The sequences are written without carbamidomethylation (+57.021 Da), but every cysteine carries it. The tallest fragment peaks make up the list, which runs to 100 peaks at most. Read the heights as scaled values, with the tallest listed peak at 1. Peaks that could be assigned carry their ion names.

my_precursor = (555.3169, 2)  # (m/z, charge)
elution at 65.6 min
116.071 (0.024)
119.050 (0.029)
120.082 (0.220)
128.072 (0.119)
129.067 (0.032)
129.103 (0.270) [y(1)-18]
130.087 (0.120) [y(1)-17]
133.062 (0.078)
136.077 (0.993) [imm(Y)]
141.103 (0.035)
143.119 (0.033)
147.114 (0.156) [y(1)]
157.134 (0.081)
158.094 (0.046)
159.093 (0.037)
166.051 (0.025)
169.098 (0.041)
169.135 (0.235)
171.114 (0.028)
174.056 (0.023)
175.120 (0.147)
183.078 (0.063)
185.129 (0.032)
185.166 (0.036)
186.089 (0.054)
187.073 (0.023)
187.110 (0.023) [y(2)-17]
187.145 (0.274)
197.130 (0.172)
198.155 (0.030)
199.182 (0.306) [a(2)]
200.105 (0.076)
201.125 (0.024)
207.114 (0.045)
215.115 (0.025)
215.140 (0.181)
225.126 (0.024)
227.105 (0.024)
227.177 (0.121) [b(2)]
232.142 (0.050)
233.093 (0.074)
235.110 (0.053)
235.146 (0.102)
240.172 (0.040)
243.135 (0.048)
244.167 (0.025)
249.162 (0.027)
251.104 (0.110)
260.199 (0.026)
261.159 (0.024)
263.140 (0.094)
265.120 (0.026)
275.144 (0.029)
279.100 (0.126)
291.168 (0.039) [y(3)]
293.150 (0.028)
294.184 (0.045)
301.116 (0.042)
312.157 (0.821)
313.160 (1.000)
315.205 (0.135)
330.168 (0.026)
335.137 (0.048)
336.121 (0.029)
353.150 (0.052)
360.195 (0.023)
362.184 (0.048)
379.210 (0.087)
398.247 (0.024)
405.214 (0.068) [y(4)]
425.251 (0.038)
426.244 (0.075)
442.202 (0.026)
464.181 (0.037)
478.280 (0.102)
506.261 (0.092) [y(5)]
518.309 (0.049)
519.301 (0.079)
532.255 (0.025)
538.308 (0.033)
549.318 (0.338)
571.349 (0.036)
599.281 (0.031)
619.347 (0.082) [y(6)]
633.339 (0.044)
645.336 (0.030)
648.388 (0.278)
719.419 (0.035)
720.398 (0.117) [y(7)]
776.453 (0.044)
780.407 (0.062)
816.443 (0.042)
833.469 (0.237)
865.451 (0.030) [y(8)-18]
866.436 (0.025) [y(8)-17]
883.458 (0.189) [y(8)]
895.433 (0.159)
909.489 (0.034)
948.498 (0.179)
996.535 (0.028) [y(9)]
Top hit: LLYTLTNSGK, near certain
Monoisotopic mass: 1108.6128 Da
Precursor mass error: +5.8 ppm
Bonds covered: 8 of 9
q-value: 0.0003
Order not fixed by the main ion series: S8-G9
Another precursor seems to contribute: YDGQVAVFGR (2+, m/z 556.28): 175.12 y(1), 232.14 y(2), 279.10 b(2), 336.12 b(3), 379.21 y(3), 464.18 b(4), 478.28 y(4), 549.32 y(5), 648.39 y(6), 833.47 y(8), 948.50 y(9)

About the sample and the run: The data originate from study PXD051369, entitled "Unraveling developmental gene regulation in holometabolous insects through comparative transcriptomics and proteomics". The sample was obtained from Bombyx mori. The sample: material: whole animal; time: egg, freshly laid (white); stage: egg. The digesting enzyme was trypsin. Instrument: Orbitrap Exploris 480; fragmentation: HCD.